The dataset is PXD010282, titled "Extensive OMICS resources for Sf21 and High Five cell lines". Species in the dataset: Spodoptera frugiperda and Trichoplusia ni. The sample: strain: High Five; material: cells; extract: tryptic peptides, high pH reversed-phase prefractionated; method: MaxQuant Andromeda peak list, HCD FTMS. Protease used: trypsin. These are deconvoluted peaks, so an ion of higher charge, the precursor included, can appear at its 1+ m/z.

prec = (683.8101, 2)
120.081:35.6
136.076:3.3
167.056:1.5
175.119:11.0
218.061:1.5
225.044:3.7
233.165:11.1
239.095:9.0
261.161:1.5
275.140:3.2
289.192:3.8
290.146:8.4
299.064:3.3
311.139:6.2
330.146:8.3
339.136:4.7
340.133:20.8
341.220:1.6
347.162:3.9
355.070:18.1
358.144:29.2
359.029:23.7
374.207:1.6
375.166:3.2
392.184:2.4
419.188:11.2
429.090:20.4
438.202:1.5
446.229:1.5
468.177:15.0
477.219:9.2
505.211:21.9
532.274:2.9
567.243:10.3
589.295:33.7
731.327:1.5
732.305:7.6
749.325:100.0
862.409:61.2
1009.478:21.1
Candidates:
- C(+39.99)TLFIC(+57.02)GIEDR: medium
Assigned peaks: 120.081 immonium F; 175.119 y1; 218.061 int. C(+57.02)G; 233.165 int. LF-CO; 261.161 int. LF; 290.146 y2; 330.146 a3; 340.133 b3-H2O; 358.144 b3; 375.166 y6²⁺; 419.188 y3; 477.219 a4; 505.211 b4; 532.274 y4; 589.295 y5; 732.305 y6-NH3; 749.325 y6; 862.409 y7; 1009.478 y8